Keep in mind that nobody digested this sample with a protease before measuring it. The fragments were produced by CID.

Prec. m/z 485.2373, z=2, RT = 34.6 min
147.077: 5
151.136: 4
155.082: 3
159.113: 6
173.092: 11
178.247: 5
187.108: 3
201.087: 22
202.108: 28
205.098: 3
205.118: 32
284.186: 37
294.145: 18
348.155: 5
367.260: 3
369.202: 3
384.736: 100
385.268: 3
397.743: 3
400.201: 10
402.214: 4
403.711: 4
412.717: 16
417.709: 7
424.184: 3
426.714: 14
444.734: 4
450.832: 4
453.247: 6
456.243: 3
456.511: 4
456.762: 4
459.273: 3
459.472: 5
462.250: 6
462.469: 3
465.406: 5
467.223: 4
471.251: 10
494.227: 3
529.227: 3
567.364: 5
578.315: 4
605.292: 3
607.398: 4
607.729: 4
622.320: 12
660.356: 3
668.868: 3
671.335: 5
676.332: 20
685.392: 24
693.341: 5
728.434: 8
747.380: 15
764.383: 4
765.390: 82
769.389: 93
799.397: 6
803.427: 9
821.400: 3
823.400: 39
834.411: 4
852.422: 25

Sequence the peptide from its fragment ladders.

The precursor sits at m/z 485.2373 with charge 2+, so the neutral mass is 968.460 Da.

The y-ion series, read from the C-terminus, with a start of 19.018 (water plus a proton):
y1 147.077: +128.059 = Q
y2 294.145: +147.068 = F
y4 494.227: +200.082 = a gap (could be A + E, in either order)
y5 622.320: +128.093 = K
y6 769.389: +147.069 = F
Step from the final y ion to the whole peptide (MH+): 200.08 = a gap (could be A + E, or C + P, in either order)

In the b series, reading runs from the N-terminus and begins at a proton (1.007):
b2 201.087: +200.080 = a gap (could be A + E, or C + P, in either order)
b3 348.155: +147.068 = F
b5 605.292: +257.137 = a gap (could be E + K, or R + T, in either order)
b6 676.332: +71.040 = A
b7 823.400: +147.068 = F
From the last b ion up to MH+ less water: 128.06 = Q

b 605.292 plus y 494.227 differs from the neutral mass plus two protons by 129.04 = E

Putting the steps together: <200.080>FKEAFQ. This is not a full sequence.

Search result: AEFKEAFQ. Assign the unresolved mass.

Gap 200.080 -> AE (200.080)
Peptide mass: 968.460 Da (calculated).

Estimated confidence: very strong, 99%
Annotated peaks: 147.077: y1; 294.145: y2; 494.227: y4; 622.320: y5; 769.389: y6; 201.087: b2; 348.155: b3; 605.292: b5; 676.332: b6; 823.400: b7; 173.092: a2
Further peaks fit a co-eluting peptide: GLQEHSISV (2+, m/z 485.25): 205.118: y2; 671.335: y6; 765.390: b7; 799.397: y7; 852.422: b8